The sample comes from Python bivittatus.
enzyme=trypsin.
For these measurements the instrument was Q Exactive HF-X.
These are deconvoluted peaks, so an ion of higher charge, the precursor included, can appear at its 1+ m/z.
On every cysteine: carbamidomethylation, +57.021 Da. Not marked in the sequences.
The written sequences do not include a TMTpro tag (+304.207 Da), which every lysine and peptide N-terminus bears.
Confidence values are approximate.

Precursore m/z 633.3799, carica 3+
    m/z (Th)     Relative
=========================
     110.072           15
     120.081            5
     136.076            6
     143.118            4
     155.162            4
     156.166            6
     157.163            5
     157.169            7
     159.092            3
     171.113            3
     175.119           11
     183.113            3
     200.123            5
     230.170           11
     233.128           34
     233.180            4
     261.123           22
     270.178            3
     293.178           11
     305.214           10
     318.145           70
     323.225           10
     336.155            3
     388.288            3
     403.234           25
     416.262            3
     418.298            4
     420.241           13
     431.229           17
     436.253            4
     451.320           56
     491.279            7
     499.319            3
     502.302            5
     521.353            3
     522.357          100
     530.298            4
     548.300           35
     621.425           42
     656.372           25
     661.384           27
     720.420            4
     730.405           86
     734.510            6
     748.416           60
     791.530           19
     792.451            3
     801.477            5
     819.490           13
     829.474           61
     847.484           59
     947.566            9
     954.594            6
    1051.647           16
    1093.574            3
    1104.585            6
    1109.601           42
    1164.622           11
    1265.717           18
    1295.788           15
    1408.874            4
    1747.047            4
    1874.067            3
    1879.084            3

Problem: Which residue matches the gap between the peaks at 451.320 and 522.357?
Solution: Measured gap 71.037 versus residue mass 71.037: a match to alanine (A).

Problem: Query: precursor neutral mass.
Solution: The value is 1897.118 Da, the product of (m/z − 1.00728) and 3.

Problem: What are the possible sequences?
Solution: {"DAGISVPYGLVAK": "99%"}

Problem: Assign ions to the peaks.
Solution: 136.076 Y immonium, 143.118 internal GI-28, 171.113 internal GI, 233.128 internal PY-28, 261.123 internal PY, 305.214 intact tag, 318.145 internal PYG, 420.241 b(1), 431.229 internal PYGL, 451.320 y(1), 491.279 b(2), 522.357 y(2), 530.298 internal PYGLV, 548.300 b(3), 621.425 y(3), 661.384 b(4), 720.420 a(5), 730.405 b(5)-18, 734.510 y(4), 748.416 b(5), 791.530 y(5), 819.490 a(6), 829.474 b(6)-18, 847.484 b(6), 954.594 y(6), 1051.647 y(7), 1164.622 b(9)

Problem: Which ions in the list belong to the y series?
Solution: y1, y2, y3, y4, y5, y6 and y7.

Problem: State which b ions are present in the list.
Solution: b1, b2, b3, b4, b5, b6 and b9.